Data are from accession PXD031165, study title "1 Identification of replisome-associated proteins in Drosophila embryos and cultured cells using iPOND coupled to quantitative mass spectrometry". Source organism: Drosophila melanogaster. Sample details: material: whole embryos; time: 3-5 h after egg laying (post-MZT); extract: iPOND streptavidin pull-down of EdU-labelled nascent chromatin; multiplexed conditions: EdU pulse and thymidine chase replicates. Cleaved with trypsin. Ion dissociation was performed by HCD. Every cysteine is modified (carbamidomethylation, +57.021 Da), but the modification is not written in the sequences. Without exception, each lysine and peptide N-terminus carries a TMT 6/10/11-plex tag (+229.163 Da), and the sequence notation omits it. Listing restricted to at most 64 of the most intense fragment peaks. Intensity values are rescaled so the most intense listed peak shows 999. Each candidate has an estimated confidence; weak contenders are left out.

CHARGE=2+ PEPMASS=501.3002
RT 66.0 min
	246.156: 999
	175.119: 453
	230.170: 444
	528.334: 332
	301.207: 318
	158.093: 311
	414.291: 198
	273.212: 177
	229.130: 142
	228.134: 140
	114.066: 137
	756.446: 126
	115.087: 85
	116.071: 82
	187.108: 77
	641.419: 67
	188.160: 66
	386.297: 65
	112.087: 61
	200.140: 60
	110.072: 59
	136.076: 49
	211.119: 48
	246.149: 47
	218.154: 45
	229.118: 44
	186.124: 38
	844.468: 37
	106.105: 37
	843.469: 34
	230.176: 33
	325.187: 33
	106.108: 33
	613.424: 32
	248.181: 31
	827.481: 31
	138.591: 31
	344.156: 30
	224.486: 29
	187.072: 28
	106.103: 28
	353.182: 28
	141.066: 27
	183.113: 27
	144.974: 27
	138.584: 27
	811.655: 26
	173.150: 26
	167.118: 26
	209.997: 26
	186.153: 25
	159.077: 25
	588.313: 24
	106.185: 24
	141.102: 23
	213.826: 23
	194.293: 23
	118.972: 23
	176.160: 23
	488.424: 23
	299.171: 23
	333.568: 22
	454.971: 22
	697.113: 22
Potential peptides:
1. ALNLDAR [fair, 75%]
2. another sequence or form [speculative, 25%]
Assignments: 175.119 (y1); 246.156 (y2); 588.313 (y5); 301.207 (b1); 414.291 (b2); 528.334 (b3); 641.419 (b4); 756.446 (b5); 827.481 (b6); 158.093 (y1-NH3); 229.130 (y2-NH3); 344.156 (y3-NH3); 273.212 (a1); 386.297 (a2); 613.424 (a4); 159.077 (int DA-CO); 187.072 (int DA); 200.140 (int LN-CO); 228.134 (int LN); 229.118 (int LD); 112.087 (imm R-NH3); 230.170 (whole tag)